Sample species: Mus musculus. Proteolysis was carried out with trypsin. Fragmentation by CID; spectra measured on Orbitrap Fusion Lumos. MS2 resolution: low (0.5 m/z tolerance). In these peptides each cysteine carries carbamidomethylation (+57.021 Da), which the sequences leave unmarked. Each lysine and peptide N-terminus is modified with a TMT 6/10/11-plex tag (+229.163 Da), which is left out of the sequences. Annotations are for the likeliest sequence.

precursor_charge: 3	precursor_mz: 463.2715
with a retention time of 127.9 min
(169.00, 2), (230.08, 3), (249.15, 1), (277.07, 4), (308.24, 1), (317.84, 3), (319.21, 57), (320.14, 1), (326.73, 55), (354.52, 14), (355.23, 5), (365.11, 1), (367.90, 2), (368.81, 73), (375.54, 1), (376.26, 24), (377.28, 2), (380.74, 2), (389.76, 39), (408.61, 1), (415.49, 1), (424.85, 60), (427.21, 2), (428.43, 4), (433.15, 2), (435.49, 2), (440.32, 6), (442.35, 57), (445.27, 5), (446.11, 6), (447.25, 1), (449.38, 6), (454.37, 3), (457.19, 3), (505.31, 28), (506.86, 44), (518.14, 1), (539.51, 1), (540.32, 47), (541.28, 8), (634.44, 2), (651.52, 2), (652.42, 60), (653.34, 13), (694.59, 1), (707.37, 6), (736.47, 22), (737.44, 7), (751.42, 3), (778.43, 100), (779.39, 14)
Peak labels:
m/z 319.21: b3 2+
m/z 326.73: y3 2+
m/z 368.81: b4 2+
m/z 376.26: y1
m/z 377.28: y1 isotope
m/z 424.85: y5 2+
m/z 442.35: b5 2+
m/z 505.31: y2
m/z 506.86: b6 2+
m/z 540.32: b2
m/z 541.28: b2 isotope
m/z 652.42: y3
m/z 653.34: y3 isotope
m/z 736.47: b4
m/z 737.44: b4 isotope
m/z 751.42: y4
Leading candidate: YFPVFEK, very high
Error: -1.9 ppm
Share of listed intensity explained: 69%
Bonds covered: 5 of 6
Protein: Glutathione S-transferase A4 (Gsta4, P24472)
Location: 132-138
Taxon: Mus musculus
Stretches of unproven order: Y1-F2